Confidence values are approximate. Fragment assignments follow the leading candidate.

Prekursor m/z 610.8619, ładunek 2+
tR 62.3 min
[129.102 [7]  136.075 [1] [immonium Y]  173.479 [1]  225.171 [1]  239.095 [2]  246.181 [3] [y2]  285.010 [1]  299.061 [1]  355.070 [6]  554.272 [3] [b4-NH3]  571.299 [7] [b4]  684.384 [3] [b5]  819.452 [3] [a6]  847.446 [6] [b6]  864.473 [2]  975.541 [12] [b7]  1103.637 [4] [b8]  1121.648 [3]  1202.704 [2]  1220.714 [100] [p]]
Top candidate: RLWDLYKKV, 99%
Modifications: none
Chemical formula: C59H93N15O13
Calculated monoisotopic mass: 1219.7077 Da
Intensity explained: 84%
Backbone bonds with an ion: 5 of 8
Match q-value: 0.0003
Species: Homo sapiens
Observed mass: 1219.709 Da
Order not fixed by the main ion series: R1-D4

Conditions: Sample: Homo sapiens. Recorded for this sample: run type: fraction series; strain: SK-N-MC expressing HLA-A*02:01; material: cells; health: Ewing sarcoma; treatment: untreated; extract: HLA class I peptides (bb7.2 immunoprecipitation); fraction: 3. Digestion enzyme: none used. The data come from Orbitrap Fusion.